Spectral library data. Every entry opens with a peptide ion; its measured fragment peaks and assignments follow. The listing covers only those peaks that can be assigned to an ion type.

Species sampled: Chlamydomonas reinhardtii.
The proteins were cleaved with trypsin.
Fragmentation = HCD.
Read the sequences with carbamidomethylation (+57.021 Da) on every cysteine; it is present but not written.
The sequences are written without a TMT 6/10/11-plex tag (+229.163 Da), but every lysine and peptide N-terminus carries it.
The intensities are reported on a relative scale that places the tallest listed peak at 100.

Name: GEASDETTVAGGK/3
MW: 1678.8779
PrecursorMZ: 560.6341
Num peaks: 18
230.1693 32 intact tag
245.0758 8 int. DE
376.2742 24 y1
416.2326 19 b2
433.2955 25 y2
459.2755 4 a3
490.3168 85 y3
556.2906 9 b4-H2O
574.3013 25 b4
660.4223 10 y5
671.3160 6 b5-H2O
689.3276 100 b5
790.3746 9 a6
818.3700 43 b6
901.4067 22 b7-H2O
919.4173 11 b7
1002.4542 28 b8-H2O
1020.4637 6 b8
Est. probability: 99%

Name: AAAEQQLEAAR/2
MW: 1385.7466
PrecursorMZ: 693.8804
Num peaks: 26
112.0865 11 Imm-R-NH3
158.0918 26 y1-NH3
175.1183 90 y1
229.1284 17 y2-NH3
230.1693 100 intact tag
257.1231 12 int. QQ
273.2115 40 a1
301.2061 49 b1
317.1916 52 y3
344.2476 16 a2
372.2429 46 b2
443.2793 51 b3
544.3271 12 a4
559.3173 12 y5
572.3225 69 b4
687.3759 11 y6
700.3795 52 b5
800.4426 12 a6
815.4330 36 y7
828.4377 89 b6
941.5184 22 b7
944.4744 20 y8
1015.5107 28 y9
1070.5645 33 b8
1086.5508 51 y10
1141.5991 17 b9
Est. probability: 99%

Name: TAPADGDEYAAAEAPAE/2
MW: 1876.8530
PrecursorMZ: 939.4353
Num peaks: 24
136.0751 90 Imm-Y
141.1016 47 int. AP-CO
143.0810 6 int. AA
148.0598 5 y1
169.0965 86 int. AP
201.0862 13 y2-H2O
214.1176 11 int. AAA
219.0965 37 y2
230.1689 28 intact tag
240.1330 12 int. APA
272.1228 5 int. AAE
288.0815 5 int. DGD
316.1487 100 y3
331.2166 12 b1
387.1849 18 y4
402.2532 51 b2
417.1228 6 int. DGDE
570.3428 35 b4
685.3690 34 b5
742.3881 6 b6
857.4166 26 b7
986.4576 59 b8
1149.5231 5 b9
1220.5529 6 b10
Est. probability: 99%

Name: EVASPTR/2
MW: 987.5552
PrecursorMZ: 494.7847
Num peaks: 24
112.0867 23 Imm-R-NH3
158.0917 20 y1-NH3
171.1119 6 int. VA
175.1183 100 y1
199.1070 10 int. PT
230.1693 83 intact tag
259.1390 5 y2-NH3
331.2163 18 a1
356.1911 39 y3-NH3
359.2112 44 b1
373.2172 14 y3
430.2846 10 a2
443.2234 13 y4-NH3
458.2796 33 b2
485.7768 14 parent-H2O++
501.3215 6 a3
529.3161 63 b3
531.2894 19 y5
588.3535 14 a4
598.3380 28 b4-H2O
616.3480 90 b4
630.3538 38 y6
786.4573 5 a6
814.4422 5 b6
Est. probability: 90%

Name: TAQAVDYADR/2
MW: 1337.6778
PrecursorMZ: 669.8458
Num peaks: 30
112.0868 7 Imm-R-NH3
136.0753 29 Imm-Y
158.0918 13 y1-NH3
175.1183 98 y1
200.1025 5 int. AQ
230.1694 36 intact tag
273.1183 14 y2-NH3
303.2218 12 a1
331.2166 24 b1
344.1549 7 y3-NH3
350.1331 5 int. DYA
374.2587 6 a2
402.2536 17 b2
502.3162 8 a3
507.2191 5 y4-NH3
524.2444 100 y4
530.3118 34 b3
573.3536 7 a4
601.3485 42 b4
639.2709 6 y5
660.8366 6 parent-H2O++
672.4224 5 a5
700.4166 16 b5
738.3398 5 y6
809.3753 11 y7
815.4430 78 b6
937.4338 5 y8
978.5041 8 b7
1008.4707 19 y9
1164.5646 13 b9
Est. probability: 99%

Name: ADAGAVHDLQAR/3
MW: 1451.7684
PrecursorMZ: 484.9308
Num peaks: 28
110.0712 100 Imm-H
112.0866 5 Imm-R-NH3
158.0917 9 y1-NH3
175.1184 28 y1
201.1227 5 int. DL-CO
229.1179 3 int. DL
229.1283 3 y2-NH3
230.1695 20 intact tag
242.1492 4 int. LQ
246.1551 5 y2
253.0925 16 int. HD
273.2111 4 a1
301.2060 4 b1
357.1879 2 y3-NH3
370.1947 19 y6++
374.2143 5 y3
416.2329 18 b2
487.2683 9 b3
487.2973 42 y4
544.2914 59 b4
585.2988 4 y5-NH3
587.3329 35 a5
602.3236 56 y5
615.3280 75 b5
686.4008 8 a6
714.3965 25 b6
722.3551 2 y6-NH3
739.3831 21 y6
Est. probability: 99%